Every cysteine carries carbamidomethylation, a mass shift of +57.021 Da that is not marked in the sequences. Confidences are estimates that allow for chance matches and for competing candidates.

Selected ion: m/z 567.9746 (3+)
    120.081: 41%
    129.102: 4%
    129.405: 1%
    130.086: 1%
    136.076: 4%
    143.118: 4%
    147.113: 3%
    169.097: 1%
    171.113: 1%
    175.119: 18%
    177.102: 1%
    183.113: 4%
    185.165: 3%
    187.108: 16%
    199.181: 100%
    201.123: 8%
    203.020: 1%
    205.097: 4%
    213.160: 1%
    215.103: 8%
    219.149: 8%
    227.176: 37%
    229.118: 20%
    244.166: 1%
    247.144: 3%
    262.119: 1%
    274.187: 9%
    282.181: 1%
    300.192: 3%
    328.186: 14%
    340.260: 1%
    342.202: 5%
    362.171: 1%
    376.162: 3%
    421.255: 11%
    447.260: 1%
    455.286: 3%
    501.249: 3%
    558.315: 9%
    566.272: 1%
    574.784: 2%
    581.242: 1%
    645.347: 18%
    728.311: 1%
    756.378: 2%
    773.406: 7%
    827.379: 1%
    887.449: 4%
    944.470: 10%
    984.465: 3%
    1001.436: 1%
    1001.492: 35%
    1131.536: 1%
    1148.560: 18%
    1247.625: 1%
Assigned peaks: y1 = 175.12, y2 = 274.19, y3 = 421.26, y4 = 558.32, y5 = 645.35, y6 = 773.41, y7 = 887.45, y8 = 944.47, y9 = 1001.49, y9^2+ = 501.25, y10 = 1148.56, y10^2+ = 574.78, y11 = 1247.63, b2 = 227.18, b3 = 340.26, b4 = 455.29, y6-17 = 756.38, y9-17 = 984.47, y10-17 = 1131.54, y10-17^2+ = 566.27, a2 = 199.18, int(FG-28) = 177.10, int(DV-28) = 187.11, int(LD-28) = 201.12, int(FG) = 205.10, int(DV) = 215.10, int(VF-28) = 219.15, int(LD) = 229.12, int(VF) = 247.14, int(FGG) = 262.12, int(LDV) = 328.19, int(ILD) = 342.20, int(DVF) = 362.17, int(FGGN) = 376.16, F immonium = 120.08
Best match: LILDVFGGNQSHFVR
Reliability: 0.99
Mods: none; Formula: C78H120N22O21; Precursor mass error: +1.3 ppm; Matched intensity: 92%; Cleavages seen: 13 of 14; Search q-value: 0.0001; Stretches of unproven order: none

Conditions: The sample was digested using trypsin. The spectra were recorded on Q Exactive.